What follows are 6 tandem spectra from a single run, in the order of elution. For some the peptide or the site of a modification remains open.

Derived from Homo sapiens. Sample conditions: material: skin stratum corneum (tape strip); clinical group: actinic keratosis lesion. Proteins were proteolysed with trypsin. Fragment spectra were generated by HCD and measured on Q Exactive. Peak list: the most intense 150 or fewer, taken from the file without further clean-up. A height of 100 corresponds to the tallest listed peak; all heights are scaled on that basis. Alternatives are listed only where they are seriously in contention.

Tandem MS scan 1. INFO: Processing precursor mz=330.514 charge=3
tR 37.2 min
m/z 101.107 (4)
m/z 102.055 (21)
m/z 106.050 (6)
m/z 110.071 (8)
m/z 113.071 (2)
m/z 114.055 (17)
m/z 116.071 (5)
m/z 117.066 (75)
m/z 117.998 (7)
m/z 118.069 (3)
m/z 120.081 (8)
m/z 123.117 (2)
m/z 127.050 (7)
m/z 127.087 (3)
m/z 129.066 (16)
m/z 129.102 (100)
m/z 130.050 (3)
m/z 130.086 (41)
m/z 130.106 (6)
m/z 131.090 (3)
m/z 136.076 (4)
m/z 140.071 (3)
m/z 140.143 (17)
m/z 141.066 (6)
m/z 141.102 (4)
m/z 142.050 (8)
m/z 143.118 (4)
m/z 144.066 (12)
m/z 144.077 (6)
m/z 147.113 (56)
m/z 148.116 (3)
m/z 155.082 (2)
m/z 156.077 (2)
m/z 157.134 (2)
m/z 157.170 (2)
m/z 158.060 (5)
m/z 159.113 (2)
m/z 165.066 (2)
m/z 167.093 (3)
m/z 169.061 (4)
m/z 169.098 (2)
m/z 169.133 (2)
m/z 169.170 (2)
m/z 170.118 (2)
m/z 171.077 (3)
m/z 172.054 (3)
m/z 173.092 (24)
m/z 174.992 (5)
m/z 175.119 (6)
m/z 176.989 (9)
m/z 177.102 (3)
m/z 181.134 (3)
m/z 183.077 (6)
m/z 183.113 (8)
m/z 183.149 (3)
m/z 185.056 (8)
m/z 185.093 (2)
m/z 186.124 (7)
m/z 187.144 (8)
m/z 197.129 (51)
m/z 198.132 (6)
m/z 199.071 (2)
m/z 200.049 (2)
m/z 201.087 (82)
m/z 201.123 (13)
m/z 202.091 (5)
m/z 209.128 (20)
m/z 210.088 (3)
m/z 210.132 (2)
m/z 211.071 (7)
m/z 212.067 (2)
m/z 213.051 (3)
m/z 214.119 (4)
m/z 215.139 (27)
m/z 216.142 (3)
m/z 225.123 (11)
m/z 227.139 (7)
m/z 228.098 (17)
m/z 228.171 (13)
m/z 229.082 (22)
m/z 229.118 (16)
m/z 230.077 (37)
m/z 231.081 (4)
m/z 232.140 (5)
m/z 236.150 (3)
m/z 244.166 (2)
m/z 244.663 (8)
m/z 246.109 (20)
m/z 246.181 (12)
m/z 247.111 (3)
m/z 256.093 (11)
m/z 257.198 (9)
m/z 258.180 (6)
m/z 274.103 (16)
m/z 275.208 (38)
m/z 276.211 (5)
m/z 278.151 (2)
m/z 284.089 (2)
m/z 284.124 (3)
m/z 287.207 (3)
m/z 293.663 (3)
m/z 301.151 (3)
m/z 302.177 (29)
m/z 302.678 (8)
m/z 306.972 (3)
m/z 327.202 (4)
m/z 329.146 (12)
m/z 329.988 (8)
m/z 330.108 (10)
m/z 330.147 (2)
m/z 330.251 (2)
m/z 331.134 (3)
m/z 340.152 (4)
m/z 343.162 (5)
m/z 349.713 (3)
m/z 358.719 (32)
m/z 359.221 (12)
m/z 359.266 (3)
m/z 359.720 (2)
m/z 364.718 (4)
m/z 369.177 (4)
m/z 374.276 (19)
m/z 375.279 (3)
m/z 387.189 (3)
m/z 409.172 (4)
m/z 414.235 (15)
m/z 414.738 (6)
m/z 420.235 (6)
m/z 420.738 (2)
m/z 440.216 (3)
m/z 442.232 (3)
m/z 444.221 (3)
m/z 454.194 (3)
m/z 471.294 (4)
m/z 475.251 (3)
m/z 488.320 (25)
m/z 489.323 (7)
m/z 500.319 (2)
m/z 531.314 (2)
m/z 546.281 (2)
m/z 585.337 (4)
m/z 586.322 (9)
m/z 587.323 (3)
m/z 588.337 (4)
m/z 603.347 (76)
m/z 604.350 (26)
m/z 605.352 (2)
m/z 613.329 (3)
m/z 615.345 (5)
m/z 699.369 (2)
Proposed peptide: (+57.02)-SEIDNVKK
Assignment confidence: leaning
Runners-up: SE(+57.02)IDNVKK [doubtful]
The doubt is over which residue is modified.
Assigned peaks for the first candidate: 101.107: immonium K, 102.055: immonium E, 117.066: a1, 118.069: a1 isotope, 129.102: y1-H2O, 130.086: y1-NH3, 130.106: y1-H2O isotope, 131.090: y1-NH3 isotope, 147.113: y1, 148.116: y1 isotope, 236.150: y4-NH3^2+, 244.663: y4^2+, 246.109: a2, 247.111: a2 isotope, 256.093: b2-H2O, 257.198: y2-H2O, 258.180: y2-NH3, 274.103: b2, 275.208: y2, 276.211: y2 isotope, 293.663: y5-NH3^2+, 302.177: y5^2+, 302.678: y5^2+ isotope, 329.146: internal DNV, 330.147: internal DNV isotope, 343.162: internal IDN, 349.713: y6-H2O^2+, 358.719: y6^2+, 359.221: y6^2+ isotope, 359.720: y6^2+ 2nd isotope, 369.177: b3-H2O, 374.276: y3, 375.279: y3 isotope, 387.189: b3, 414.235: y7-H2O^2+, 414.738: y7-H2O^2+ isotope, 442.232: internal IDNV, 471.294: y4-NH3, 488.320: y4, 489.323: y4 isotope, 585.337: y5-H2O, 586.322: y5-NH3, 587.323: y5-NH3 isotope, 603.347: y5, 604.350: y5 isotope, 605.352: y5 2nd isotope

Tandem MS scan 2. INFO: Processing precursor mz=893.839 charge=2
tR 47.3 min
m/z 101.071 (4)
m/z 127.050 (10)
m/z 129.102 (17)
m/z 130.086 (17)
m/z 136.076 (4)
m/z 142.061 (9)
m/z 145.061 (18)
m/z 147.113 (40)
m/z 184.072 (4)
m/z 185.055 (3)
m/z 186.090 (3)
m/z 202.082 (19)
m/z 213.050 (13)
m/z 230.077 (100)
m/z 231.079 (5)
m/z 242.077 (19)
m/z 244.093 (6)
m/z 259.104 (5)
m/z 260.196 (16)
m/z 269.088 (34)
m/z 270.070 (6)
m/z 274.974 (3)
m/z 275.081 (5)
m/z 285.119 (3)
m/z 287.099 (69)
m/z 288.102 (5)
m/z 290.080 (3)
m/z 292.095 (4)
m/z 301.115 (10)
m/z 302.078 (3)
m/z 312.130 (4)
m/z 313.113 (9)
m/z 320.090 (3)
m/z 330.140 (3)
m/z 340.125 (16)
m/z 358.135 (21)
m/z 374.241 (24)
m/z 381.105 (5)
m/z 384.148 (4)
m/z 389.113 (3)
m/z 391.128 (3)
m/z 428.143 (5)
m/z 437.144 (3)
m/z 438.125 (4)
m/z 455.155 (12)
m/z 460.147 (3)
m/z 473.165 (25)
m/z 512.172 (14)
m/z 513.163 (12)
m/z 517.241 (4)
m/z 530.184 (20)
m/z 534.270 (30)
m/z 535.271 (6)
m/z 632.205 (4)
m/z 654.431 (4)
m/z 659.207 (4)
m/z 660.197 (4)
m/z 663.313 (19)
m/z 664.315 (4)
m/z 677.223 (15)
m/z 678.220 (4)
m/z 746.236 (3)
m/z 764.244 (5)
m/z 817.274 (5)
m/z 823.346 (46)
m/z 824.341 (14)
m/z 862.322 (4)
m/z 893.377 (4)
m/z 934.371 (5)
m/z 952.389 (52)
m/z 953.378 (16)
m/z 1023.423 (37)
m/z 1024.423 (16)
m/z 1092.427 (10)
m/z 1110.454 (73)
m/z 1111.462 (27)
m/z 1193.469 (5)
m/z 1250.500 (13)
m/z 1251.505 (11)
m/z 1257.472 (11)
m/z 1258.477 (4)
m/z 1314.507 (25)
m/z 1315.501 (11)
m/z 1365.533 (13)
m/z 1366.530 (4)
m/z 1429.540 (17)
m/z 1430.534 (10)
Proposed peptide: (+57.02)-DGGADGM(+15.99)SAEC(+57.02)EC(+57.02)NIK
Assignment confidence: tentative
Runners-up: D(+57.02)GGADGM(+15.99)SAEC(+57.02)EC(+57.02)NIK [doubtful]
The doubt is over which residue is modified.
Assigned peaks for the first candidate: 129.102: y1-H2O, 130.086: y1-NH3, 145.061: a1, 147.113: y1, 202.082: a2, 230.077: b2, 231.079: b2 isotope, 244.093: internal GAD, 259.104: a3, 260.196: y2, 269.088: b3-H2O, 275.081: internal C(+57.02)N, 287.099: b3, 288.102: b3 isotope, 290.080: internal EC(+57.02), 292.095: internal GM(+15.99)S, 301.115: internal GGAD, 320.090: internal DGM(+15.99), 330.140: a4, 340.125: b4-H2O, 358.135: b4, 374.241: y3, 391.128: internal ADGM(+15.99), 455.155: b5-H2O, 473.165: b5, 512.172: b6-H2O, 517.241: y4-NH3, 530.184: b6, 534.270: y4, 535.271: y4 isotope, 659.207: b7-H2O, 663.313: y5, 664.315: y5 isotope, 677.223: b7, 678.220: b7 isotope, 746.236: b8-H2O, 764.244: b8, 817.274: b9-H2O, 823.346: y6, 824.341: y6 isotope, 934.371: y7-H2O, 952.389: y7, 1023.423: y8, 1024.423: y8 isotope, 1110.454: y9, 1111.462: y9 isotope, 1314.507: y11, 1315.501: y11 isotope, 1365.533: y12-CH4SO, 1366.530: y12-CH4SO isotope, 1429.540: y12, 1430.534: y12 isotope

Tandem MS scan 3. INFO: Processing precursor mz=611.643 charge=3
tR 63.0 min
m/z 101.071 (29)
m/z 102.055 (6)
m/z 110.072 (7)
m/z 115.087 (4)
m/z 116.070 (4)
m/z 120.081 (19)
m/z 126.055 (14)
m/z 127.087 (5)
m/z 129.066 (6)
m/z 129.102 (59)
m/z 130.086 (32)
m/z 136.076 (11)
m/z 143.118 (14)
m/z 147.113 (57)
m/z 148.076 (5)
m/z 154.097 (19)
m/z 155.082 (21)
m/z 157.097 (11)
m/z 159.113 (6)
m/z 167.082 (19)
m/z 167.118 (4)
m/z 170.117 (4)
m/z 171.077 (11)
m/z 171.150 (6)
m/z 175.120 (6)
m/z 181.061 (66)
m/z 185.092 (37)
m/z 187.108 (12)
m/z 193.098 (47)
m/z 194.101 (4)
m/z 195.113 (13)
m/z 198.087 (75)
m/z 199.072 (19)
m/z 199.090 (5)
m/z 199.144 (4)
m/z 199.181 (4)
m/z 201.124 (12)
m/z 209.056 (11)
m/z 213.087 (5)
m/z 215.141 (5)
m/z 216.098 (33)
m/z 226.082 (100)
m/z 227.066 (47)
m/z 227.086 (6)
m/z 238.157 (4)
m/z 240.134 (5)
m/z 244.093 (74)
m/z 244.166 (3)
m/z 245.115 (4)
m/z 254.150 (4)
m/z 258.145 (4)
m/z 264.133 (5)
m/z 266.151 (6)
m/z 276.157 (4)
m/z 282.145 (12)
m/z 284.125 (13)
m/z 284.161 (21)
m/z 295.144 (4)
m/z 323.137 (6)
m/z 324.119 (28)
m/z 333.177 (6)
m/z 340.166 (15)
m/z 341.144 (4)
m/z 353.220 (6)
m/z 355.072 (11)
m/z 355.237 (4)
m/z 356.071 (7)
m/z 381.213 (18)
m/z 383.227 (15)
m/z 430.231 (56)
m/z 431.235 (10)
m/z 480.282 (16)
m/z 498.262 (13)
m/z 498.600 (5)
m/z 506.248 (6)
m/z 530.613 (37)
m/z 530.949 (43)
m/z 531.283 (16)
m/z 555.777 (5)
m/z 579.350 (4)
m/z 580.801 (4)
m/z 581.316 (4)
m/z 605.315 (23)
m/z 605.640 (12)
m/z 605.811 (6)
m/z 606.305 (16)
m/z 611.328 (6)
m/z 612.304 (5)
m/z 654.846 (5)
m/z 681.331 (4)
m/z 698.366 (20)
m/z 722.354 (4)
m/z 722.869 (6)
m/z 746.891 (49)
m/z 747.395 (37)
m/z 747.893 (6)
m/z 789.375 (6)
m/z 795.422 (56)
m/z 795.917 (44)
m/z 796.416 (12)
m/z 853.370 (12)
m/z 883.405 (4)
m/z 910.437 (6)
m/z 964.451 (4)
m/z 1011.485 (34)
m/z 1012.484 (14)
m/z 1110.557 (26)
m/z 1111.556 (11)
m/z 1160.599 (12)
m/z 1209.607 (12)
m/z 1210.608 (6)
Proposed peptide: QDPPSVVVTSH(+57.02)QAPGEK
Assignment confidence: leaning
Runners-up: n/a
Assigned peaks: 101.071: a1, 102.055: immonium E, 110.072: immonium H, 127.087: internal PG-CO, 129.102: y1-H2O, 130.086: y1-NH3, 147.113: y1, 155.082: internal PG, 157.097: internal PS-CO, 159.113: internal SV-CO, 167.082: internal PS-H2O, 167.118: internal PP-CO, 171.150: internal VV-CO, 185.092: internal PS, 187.108: internal SV, 195.113: internal PP, 199.144: internal VV, 201.124: internal VT, 213.087: internal DP, 216.098: a2, 226.082: b2-H2O, 227.066: b2-NH3, 227.086: b2-H2O isotope, 244.093: b2, 258.145: y2-H2O, 264.133: internal PPS-H2O, 266.151: internal PSV-H2O, 276.157: y2, 282.145: internal PPS, 284.125: internal PGE, 284.161: internal PSV, 323.137: b3-H2O, 324.119: b3-NH3, 333.177: y3, 341.144: b3, 381.213: internal PPSV, 383.227: internal PSVV, 430.231: y4, 431.235: y4 isotope, 480.282: internal PPSVV, 498.262: y14^3+, 498.600: y14^3+ isotope, 506.248: y9^2+, 530.613: y15^3+, 530.949: y15^3+ isotope, 531.283: y15^3+ 2nd isotope, 555.777: y10^2+, 579.350: internal PPSVVV, 605.315: y11^2+, 605.640: parent-H2O^3+, 654.846: y12^2+, 698.366: y13^2+, 746.891: y14^2+, 747.395: y14^2+ isotope, 747.893: y14^2+ 2nd isotope, 795.422: y15^2+, 795.917: y15^2+ isotope, 796.416: y15^2+ 2nd isotope, 910.437: y8, 1011.485: y9, 1012.484: y9 isotope, 1110.557: y10, 1111.556: y10 isotope, 1209.607: y11, 1210.608: y11 isotope

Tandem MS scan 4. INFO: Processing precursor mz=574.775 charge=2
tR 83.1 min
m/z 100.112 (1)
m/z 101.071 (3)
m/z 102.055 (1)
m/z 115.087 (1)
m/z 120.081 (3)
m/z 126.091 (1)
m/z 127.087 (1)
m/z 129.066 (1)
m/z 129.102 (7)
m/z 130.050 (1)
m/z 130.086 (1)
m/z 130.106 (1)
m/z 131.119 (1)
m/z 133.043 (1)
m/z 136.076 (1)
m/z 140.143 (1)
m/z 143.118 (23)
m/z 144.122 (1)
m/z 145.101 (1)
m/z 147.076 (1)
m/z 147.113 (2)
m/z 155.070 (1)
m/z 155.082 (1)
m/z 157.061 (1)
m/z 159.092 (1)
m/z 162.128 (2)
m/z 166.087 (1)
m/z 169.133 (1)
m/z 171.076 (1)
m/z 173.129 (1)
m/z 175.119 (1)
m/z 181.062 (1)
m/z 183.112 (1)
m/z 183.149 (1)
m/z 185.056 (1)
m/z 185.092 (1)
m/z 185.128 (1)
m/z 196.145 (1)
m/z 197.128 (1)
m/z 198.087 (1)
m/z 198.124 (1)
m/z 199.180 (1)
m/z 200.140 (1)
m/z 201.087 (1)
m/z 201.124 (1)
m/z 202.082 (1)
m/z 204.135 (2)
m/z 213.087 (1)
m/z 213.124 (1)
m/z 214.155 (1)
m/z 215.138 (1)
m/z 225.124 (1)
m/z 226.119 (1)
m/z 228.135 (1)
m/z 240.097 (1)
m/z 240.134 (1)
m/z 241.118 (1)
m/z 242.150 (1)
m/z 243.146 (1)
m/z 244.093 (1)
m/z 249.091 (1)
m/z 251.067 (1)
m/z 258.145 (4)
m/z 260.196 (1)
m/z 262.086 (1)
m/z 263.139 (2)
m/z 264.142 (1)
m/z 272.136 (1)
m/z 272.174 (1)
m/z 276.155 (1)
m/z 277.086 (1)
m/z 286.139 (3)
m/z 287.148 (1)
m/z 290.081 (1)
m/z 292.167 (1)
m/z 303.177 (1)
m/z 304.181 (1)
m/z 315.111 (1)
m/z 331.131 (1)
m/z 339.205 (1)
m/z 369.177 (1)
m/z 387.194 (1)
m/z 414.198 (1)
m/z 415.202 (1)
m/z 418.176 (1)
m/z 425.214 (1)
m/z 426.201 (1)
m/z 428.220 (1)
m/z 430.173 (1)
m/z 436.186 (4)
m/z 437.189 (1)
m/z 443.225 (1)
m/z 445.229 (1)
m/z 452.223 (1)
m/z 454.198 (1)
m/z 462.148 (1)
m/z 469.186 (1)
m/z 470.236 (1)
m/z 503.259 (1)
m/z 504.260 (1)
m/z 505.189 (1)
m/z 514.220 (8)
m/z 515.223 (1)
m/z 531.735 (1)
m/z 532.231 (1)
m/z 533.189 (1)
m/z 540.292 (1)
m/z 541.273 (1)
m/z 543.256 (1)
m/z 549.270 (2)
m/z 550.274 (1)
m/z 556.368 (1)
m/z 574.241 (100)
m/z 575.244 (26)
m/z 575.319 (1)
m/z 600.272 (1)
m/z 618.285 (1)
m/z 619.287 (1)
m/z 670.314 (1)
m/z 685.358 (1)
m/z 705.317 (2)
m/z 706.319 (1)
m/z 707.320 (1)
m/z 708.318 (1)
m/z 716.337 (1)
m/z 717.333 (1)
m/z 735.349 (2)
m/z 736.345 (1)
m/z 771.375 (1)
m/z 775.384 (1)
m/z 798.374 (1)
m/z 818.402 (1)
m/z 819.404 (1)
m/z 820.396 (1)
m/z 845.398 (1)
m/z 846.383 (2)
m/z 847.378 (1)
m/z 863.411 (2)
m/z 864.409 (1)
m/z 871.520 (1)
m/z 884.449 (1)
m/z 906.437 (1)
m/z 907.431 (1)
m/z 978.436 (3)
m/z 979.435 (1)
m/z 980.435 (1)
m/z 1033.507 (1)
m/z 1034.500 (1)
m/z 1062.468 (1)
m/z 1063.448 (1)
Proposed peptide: (+57.02)-LDQWLC(+57.02)EK
Assignment confidence: fairly confident
Runners-up: n/a
Matched intensity: 27%
Cleavages seen: 7 of 7
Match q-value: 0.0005
Assigned peaks: 101.071: immonium Q, 102.055: immonium E, 129.102: y1-H2O, 130.086: y1-NH3, 130.106: y1-H2O isotope, 133.043: immonium C(cam), 143.118: a1, 144.122: a1 isotope, 147.113: y1, 159.092: immonium W, 244.093: internal DQ, 258.145: a2, 262.086: internal C(+57.02)E-CO, 276.155: y2, 286.139: b2, 290.081: internal C(+57.02)E, 414.198: b3, 415.202: b3 isotope, 418.176: y3-H2O, 430.173: internal DQW, 436.186: y3, 437.189: y3 isotope, 543.256: internal DQWL, 549.270: y4, 550.274: y4 isotope, 600.272: b4, 735.349: y5, 736.345: y5 isotope, 845.398: y6-H2O, 846.383: y6-NH3, 863.411: y6, 864.409: y6 isotope, 978.436: y7, 979.435: y7 isotope, 980.435: y7 2nd isotope

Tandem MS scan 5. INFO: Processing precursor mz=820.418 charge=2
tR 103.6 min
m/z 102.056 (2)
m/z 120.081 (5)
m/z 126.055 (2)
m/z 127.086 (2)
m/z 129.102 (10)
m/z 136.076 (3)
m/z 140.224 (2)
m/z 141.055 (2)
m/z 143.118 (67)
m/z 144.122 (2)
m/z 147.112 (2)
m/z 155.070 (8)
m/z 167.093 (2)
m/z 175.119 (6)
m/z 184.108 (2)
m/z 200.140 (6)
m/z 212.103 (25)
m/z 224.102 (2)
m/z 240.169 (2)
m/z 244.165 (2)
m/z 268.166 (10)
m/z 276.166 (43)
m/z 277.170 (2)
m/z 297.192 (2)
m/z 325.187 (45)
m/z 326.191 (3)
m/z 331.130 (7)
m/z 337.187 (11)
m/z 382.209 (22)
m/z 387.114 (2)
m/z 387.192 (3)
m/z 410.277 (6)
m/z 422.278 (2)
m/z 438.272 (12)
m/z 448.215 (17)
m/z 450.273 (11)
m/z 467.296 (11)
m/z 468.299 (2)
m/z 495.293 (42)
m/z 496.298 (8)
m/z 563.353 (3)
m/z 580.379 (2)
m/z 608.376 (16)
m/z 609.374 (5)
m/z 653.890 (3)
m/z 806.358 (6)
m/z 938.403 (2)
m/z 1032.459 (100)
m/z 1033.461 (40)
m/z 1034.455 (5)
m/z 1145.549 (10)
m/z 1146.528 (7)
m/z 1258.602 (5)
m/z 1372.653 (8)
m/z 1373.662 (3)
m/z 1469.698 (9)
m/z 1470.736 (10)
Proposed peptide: (+57.02)-IPNLLPEGSVDGDTR
Assignment confidence: leaning
Runners-up: n/a
Assigned peaks: 102.056: immonium E, 143.118: a1, 144.122: a1 isotope, 175.119: y1, 184.108: internal PN-CO, 212.103: internal PN, 240.169: a2, 268.166: b2, 276.166: y2, 277.170: y2 isotope, 325.187: internal PNL, 326.191: internal PNL isotope, 382.209: b3, 438.272: internal PNLL, 448.215: y4, 467.296: a4, 468.299: a4 isotope, 495.293: b4, 496.298: b4 isotope, 580.379: a5, 608.376: b5, 609.374: b5 isotope, 806.358: y8, 1032.459: y10, 1033.461: y10 isotope, 1145.549: y11, 1372.653: y13, 1373.662: y13 isotope

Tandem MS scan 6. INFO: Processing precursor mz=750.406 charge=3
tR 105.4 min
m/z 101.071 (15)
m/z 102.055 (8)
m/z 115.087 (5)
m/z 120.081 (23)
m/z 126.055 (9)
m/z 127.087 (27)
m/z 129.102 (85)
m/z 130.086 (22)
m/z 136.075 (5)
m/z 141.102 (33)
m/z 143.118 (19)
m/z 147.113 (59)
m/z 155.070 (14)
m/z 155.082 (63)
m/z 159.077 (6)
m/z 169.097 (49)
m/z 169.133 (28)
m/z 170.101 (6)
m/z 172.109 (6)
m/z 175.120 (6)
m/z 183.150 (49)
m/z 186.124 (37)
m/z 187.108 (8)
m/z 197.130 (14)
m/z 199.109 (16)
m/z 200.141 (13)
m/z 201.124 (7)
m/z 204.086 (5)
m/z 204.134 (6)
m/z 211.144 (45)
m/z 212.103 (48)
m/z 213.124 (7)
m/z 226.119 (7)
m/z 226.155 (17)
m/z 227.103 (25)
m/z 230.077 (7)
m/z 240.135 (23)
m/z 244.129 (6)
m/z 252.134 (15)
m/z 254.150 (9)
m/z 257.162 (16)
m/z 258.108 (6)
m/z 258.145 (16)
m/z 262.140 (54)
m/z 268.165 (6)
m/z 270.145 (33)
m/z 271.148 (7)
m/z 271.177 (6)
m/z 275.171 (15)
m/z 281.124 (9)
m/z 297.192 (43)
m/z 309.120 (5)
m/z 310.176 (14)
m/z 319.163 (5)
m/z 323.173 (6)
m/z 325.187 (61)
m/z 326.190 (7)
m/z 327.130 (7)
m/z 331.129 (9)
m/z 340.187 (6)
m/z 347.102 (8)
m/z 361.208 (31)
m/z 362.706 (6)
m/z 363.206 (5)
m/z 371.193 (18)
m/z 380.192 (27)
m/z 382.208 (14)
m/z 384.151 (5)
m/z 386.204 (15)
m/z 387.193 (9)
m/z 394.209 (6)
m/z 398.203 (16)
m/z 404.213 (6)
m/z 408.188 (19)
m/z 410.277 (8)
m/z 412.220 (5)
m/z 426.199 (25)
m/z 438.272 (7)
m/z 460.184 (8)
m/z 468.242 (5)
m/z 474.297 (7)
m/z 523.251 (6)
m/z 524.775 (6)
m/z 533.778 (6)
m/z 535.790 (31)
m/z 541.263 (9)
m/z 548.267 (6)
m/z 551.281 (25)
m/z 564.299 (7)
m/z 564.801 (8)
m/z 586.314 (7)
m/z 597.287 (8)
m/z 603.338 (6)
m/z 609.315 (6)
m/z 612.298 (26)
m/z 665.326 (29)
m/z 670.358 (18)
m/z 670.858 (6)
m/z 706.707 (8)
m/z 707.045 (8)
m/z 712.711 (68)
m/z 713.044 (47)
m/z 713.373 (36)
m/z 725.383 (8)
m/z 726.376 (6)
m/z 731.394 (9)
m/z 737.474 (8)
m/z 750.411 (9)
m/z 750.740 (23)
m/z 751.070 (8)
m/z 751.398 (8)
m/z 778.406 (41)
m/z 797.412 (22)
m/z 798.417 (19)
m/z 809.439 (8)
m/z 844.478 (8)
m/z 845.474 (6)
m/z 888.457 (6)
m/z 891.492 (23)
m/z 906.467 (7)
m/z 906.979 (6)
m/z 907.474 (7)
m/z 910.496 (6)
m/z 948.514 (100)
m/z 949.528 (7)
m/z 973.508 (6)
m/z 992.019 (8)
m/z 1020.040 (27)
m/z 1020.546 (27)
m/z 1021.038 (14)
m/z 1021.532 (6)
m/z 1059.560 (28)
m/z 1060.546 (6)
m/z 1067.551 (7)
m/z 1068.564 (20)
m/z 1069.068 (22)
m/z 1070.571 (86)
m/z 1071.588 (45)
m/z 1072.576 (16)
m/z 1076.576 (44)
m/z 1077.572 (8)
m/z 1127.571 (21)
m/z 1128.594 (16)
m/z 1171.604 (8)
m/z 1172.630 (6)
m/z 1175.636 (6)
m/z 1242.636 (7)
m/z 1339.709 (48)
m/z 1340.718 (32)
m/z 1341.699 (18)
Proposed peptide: IPGGLSEAK(+57.02)PATPEIQEIVDK
Assignment confidence: tentative
Runners-up: IPGGLSE(+57.02)AKPATPEIQEIVDK [doubtful]
The doubt is over which residue is modified.
Assigned peaks for the first candidate: 101.071: immonium Q, 102.055: immonium E, 129.102: y1-H2O, 130.086: y1-NH3, 147.113: y1, 183.150: a2, 211.144: b2, 212.103: internal PGG, 240.135: internal GLS-H2O, 244.129: y2-H2O, 252.134: internal PAT-H2O, 258.145: internal GLS, 262.140: y2, 268.165: b3, 270.145: internal PAT, 271.148: internal PAT isotope, 297.192: a4, 325.187: b4, 326.190: b4 isotope, 340.187: internal PEI, 361.208: y3, 371.193: internal EIQ, 386.204: internal EAK(+57.02), 410.277: a5, 412.220: internal PGGLS, 438.272: b5, 468.242: internal PEIQ, 474.297: y4, 535.790: y9^2+, 541.263: internal PGGLSE, 586.314: y10^2+, 597.287: internal PEIQE, 603.338: y5, 670.358: y12^2+, 670.858: y12^2+ isotope, 712.711: y20^3+, 713.044: y20^3+ isotope, 713.373: y20^3+ 2nd isotope, 725.383: b8, 731.394: y6, 844.478: y7, 845.474: y7 isotope, 888.457: b17^2+, 906.467: y16^2+, 910.496: b9, 1020.040: y19^2+, 1020.546: y19^2+ isotope, 1059.560: y20-H2O^2+, 1068.564: y20^2+, 1069.068: y20^2+ isotope, 1070.571: y9, 1339.709: y12, 1340.718: y12 isotope